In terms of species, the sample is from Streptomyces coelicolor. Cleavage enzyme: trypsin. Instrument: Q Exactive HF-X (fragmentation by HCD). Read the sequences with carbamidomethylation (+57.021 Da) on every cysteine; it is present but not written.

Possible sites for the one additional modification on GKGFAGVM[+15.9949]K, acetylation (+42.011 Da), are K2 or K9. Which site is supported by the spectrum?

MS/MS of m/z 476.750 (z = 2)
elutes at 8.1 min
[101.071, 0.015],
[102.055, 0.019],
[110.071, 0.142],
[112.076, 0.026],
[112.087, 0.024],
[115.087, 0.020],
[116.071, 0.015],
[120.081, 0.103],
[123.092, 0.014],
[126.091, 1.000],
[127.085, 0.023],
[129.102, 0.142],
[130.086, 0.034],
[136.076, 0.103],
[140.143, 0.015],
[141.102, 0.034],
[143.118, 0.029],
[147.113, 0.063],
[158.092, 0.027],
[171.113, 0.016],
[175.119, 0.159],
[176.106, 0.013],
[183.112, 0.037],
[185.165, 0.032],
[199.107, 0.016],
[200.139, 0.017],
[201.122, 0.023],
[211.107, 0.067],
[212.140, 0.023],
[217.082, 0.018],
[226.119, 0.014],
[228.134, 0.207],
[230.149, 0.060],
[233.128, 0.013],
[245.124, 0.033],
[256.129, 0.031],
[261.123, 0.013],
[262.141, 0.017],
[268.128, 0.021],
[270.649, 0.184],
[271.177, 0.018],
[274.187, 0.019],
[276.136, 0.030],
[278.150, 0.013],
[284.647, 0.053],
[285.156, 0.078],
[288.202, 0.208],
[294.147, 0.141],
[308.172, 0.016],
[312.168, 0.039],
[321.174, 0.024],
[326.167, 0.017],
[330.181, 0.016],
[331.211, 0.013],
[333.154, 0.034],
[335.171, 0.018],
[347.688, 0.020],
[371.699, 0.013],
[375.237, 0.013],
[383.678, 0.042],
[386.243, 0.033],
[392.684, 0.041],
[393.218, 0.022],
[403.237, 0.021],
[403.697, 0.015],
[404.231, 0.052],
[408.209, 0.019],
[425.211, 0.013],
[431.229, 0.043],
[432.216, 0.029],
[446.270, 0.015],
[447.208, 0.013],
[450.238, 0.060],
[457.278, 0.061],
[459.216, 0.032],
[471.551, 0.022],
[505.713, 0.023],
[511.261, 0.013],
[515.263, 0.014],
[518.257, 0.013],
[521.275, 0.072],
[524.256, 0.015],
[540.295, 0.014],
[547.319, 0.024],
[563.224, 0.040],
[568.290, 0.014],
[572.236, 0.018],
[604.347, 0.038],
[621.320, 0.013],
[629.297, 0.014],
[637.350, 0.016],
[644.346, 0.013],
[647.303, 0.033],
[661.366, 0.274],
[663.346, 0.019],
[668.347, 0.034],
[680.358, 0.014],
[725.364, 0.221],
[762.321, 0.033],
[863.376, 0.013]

K2, not K9, is consistent with b2 at 228.134, y2 at 294.147 and y7 at 725.364. Site: K2. Peptide: GK[+42.0106]GFAGVM[+15.9949]K.

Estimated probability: 0.99
Assigned peaks: imm(F) 120.08, imm(K(ac)-NH3) 126.09, y1-H2O 129.10, y1-NH3 130.09, imm(K(ac)) 143.12, y1 147.11, a2 200.14, b2-NH3 211.11, b2 228.13, y2-CH4SO 230.15, b3-NH3 268.13, y2-H2O 276.14, b3 285.16, y2 294.15, b7-H2O++ 321.17, b7++ 330.18, GFAG internal 333.15, y3 393.22, b8++ 403.70, y4 450.24, y5-CH4SO 457.28, y5 521.28, y6-CH4SO 604.35, y7-CH4SO 661.37, y6 668.35, y7 725.36